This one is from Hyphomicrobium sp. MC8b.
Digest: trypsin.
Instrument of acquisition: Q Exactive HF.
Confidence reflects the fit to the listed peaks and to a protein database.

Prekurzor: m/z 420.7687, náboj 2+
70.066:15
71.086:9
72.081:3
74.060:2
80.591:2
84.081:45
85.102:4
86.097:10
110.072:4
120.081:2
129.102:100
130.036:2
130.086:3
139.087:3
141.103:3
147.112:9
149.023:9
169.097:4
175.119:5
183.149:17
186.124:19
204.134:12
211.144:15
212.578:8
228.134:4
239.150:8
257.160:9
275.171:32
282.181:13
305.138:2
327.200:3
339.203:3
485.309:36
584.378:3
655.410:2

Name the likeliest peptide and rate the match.
GKAVPIAGK
Certainty: 99%

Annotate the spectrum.
70.066: imm P; 72.081: imm V; 84.081: imm K-NH3; 86.097: imm L/I; 129.102: y1-H2O; 130.086: y1-NH3; 147.112: y1; 169.097: b2-NH3; 183.149: int. PI-CO; 186.124: b2; 204.134: y2; 211.144: int. PI; 239.150: b3-H2O; 257.160: b3; 275.171: y3; 282.181: int. PIA; 339.203: b4-NH3; 485.309: y5; 584.378: y6; 655.410: y7